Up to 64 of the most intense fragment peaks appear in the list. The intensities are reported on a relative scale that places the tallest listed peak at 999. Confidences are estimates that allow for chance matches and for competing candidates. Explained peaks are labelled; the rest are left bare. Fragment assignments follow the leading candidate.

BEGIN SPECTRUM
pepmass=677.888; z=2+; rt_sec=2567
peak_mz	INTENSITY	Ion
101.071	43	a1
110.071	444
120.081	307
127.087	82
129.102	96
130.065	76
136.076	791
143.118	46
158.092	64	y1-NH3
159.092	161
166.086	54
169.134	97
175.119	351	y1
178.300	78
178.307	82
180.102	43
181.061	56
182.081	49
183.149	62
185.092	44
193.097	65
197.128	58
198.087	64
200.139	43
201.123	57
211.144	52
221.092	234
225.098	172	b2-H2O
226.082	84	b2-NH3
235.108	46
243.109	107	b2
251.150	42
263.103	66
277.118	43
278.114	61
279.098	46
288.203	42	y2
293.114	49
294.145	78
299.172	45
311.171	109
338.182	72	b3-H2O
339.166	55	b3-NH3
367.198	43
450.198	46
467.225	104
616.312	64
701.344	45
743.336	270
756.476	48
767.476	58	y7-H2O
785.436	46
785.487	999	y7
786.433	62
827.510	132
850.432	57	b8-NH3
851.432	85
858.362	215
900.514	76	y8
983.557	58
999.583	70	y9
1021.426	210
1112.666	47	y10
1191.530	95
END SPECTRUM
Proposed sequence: QNIVDPSISIIR
Assignment confidence: 99%
Calculated mass: 1353.7616 Da
Intensity explained: 30%
Backbone bonds with an ion: 6 of 11
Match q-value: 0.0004

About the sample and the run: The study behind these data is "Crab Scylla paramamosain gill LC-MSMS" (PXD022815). The sample comes from Scylla paramamosain. Label-free proteomics of mud crab gills to study responses to low (5 ppt) and high (33 ppt) salinity compared with 25 ppt control, after 6 hours and 10 days of exposure. Three individuals per group were sampled. Cleaved with trypsin. Instrument: Orbitrap Fusion Lumos; fragmentation: HCD.